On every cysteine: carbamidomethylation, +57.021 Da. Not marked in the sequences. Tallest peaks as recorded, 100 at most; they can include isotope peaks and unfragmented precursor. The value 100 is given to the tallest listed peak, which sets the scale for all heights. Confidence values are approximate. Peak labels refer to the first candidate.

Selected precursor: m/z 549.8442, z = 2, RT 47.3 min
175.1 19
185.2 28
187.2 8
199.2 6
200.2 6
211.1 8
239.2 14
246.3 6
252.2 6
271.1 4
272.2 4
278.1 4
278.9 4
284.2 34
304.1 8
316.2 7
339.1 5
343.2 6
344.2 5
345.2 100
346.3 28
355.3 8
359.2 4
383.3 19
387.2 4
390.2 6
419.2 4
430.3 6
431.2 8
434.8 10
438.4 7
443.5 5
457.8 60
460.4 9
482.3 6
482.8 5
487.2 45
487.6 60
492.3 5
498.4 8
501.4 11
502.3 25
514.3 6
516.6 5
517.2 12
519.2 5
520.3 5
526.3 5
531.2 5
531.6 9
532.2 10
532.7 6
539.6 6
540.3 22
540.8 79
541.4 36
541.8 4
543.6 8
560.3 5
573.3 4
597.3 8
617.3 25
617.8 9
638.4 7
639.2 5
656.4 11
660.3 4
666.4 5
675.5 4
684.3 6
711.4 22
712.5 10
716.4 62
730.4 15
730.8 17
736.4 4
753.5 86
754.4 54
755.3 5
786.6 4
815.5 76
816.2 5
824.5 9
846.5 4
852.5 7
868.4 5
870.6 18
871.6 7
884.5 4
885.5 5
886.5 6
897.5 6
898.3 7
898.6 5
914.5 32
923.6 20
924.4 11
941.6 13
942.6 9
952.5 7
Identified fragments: 185.2 is b2, 284.2 is b3, 355.3 is a4, 383.3 is b4, 457.8 is y8(2+), 482.3 is b5, 502.3 is y4, 540.8 is prec-H2O(2+), 597.3 is b6, 617.3 is y5, 711.4 is b7, 712.5 is b7 isotope, 716.4 is y6, 815.5 is y7, 824.5 is b8, 914.5 is y8, 952.5 is b9
Shortlist: {"ALVVVDNLKK": "confident, 99%"}
Formula: C50H91N13O14
Calculated mass: 1097.6808 Da
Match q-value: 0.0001
Measured neutral mass: 1097.674 Da
Order taken from the database: A1-L2

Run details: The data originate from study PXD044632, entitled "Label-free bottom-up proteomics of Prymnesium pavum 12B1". Sample from Prymnesium parvum. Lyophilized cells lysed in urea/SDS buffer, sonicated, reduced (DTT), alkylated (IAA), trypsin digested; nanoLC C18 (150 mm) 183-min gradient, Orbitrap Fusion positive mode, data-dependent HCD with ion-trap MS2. Sample details: strain: 12B1; material: lyophilized cell pellet; extract: tryptic peptides (urea/SDS lysate). Proteolysis: trypsin. Instrument and fragmentation method: Orbitrap Fusion, CID. MS2 resolution: low (0.5 m/z tolerance).